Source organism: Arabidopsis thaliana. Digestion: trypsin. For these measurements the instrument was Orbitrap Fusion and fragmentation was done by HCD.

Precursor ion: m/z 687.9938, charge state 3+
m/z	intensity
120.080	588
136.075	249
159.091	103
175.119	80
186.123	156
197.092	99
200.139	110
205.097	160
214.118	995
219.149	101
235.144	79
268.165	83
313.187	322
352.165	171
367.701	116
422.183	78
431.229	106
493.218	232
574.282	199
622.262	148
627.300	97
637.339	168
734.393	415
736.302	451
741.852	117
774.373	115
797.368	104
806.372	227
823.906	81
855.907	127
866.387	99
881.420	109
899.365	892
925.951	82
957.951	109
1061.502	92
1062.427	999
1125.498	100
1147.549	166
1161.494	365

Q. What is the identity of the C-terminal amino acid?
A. Arginine (R)

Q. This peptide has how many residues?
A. 17 amino acid residues.

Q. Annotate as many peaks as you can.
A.
175.119: y1
637.339: y5
734.393: y6
367.701: y6++
1125.498: y9
627.300: y10++
741.852: y12++
806.372: y13++
855.907: y14++
957.951: y16++
205.097: b2
352.165: b3
1061.502: y9-CH4SO
774.373: y13-CH4SO++
797.368: y13-H2O++
823.906: y14-CH4SO++
925.951: y16-CH4SO++
120.080: F immonium

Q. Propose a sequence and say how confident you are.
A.
- FGFVETQKEDM[Oxidation]PPEHVR | 0.99

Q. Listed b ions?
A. b2 and b3.

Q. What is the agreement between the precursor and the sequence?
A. With a calculated m/z of 687.9948, the error comes to -1.5 ppm.

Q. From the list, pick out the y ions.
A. y1, y5, y6, y9, y10, y12, y13, y14 and y16.

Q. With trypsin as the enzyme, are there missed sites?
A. 1 in total, after K8.